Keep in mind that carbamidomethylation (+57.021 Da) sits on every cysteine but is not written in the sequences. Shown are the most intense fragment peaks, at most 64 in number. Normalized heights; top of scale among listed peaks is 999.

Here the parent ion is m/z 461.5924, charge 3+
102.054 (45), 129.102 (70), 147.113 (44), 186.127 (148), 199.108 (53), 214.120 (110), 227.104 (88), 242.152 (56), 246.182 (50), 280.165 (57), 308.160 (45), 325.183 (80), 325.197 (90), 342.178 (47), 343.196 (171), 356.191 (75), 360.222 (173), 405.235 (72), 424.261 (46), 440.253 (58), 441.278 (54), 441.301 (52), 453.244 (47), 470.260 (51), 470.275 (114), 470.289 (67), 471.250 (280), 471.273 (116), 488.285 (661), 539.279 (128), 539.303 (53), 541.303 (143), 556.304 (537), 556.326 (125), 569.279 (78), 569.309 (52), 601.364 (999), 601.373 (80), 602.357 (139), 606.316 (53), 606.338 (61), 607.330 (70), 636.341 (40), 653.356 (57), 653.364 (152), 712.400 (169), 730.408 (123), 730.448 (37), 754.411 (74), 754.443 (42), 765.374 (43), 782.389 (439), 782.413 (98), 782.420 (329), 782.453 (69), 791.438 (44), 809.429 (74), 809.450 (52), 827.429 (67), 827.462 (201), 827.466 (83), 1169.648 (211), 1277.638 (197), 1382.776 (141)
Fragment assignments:
* 601.364 = y(5)
* 730.408 = y(6)
* 827.462 = y(7)
* 556.304 = y(9)++
* 556.326 = b(5)
* 653.364 = b(6)
* 782.413 = b(7)
* 712.400 = y(6)-H2O
* 809.429 = y(7)-H2O
* 405.235 = y(7)-H2O++
* 539.303 = b(5)-NH3
* 636.341 = b(6)-NH3
* 765.374 = b(7)-NH3
* 1382.776 = prec
Proposed sequence: AVTQRPEAQARR
Certainty: 0.70
Next best: none found

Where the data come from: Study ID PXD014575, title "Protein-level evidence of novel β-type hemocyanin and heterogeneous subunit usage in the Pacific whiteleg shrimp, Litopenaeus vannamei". Sample species: Penaeus vannamei. Sample conditions: material: hemolymph. The proteins underwent trypsin digestion. Note that the instrument was TripleTOF 5600.